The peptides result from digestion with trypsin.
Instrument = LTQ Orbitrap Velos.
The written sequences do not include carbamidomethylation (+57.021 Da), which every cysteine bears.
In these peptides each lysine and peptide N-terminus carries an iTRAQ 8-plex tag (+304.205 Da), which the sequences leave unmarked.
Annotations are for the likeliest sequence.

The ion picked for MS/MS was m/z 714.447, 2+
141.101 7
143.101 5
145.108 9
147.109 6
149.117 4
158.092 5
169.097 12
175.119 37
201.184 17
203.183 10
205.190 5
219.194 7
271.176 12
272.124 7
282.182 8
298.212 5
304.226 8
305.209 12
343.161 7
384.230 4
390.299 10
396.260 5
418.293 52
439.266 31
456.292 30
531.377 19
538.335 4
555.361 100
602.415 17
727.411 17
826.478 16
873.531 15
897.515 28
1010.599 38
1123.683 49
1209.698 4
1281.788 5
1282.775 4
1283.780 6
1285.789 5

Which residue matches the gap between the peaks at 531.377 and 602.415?
Observed difference: 71.038. Matching residue: alanine (A). Residue mass: 71.037.

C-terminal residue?
Arginine, i.e. R.

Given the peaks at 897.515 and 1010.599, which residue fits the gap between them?
The peaks are 113.084 apart, matching leucine or isoleucine (L/I) with residue mass 113.084.

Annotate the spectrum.
y1 +R at 175.12; y4 +PAL at 456.29; y5 +V at 555.36; y7 +GD at 727.41; y8 +V at 826.48; y9 +A at 897.52; y10 +L at 1010.60; b1 +L at 418.29; b2 +L at 531.38; b3 +A at 602.42; b6 +VGD at 873.53; y1-NH3 at 158.09; y2-NH3 at 271.18; y4-NH3 at 439.27; y5-NH3 at 538.34; a1 at 390.30; int PA-CO at 141.10; int PA at 169.10; int VGD at 272.12; int PAL at 282.18; int AVGD at 343.16

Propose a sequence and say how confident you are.
LLAVGDVPALR
Assignment confidence: very high

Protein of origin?
TNase-like domain-containing protein (PHATRDRAFT_50440, B7GE46), residues 348 to 358.

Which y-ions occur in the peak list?
y1, y4, y5, y7, y8, y9 and y10.

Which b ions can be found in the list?
b1, b2, b3 and b6.